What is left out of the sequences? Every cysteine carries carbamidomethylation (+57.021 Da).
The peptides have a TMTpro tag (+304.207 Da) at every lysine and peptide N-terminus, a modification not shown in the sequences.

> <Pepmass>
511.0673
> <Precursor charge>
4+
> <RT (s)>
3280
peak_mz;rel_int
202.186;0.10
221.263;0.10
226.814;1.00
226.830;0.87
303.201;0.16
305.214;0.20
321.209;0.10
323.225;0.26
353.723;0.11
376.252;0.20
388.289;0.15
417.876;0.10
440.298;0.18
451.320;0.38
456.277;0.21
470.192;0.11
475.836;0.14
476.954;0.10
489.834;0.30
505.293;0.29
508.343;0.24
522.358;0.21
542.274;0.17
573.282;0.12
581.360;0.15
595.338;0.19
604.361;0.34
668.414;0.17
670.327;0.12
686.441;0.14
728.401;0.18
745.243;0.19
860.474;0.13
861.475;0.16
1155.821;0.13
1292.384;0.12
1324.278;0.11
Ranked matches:
1) AEVLAKDPSAK [99%]
Modifications: only the fixed ones
Formula: C73[13C]21H160N16[15N]6O26
Bond coverage: 6 of 10
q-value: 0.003
Protein: Glutathione hydrolase proenzyme (ggt, Q6MHR2)
Taxon: Bdellovibrio bacteriovorus
Observed mass: 2040.240 Da
Ion assignments:
305.214,tag ion
353.723,y4^2
376.252,b1
451.320,y1
505.293,b2
522.358,y2
604.361,b3
668.414,b7^2

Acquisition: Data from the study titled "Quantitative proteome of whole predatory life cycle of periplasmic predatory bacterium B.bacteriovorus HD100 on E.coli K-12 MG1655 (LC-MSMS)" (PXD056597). Source species: Bdellovibrio bacteriovorus HD100. Sample details: strain: HD100 and K-12 MG1655; material: cell pellet; genotype: wild type; medium: Ca/HEPES buffer. The protein sample was treated with trypsin for digestion. Source instrument: Orbitrap Fusion Lumos.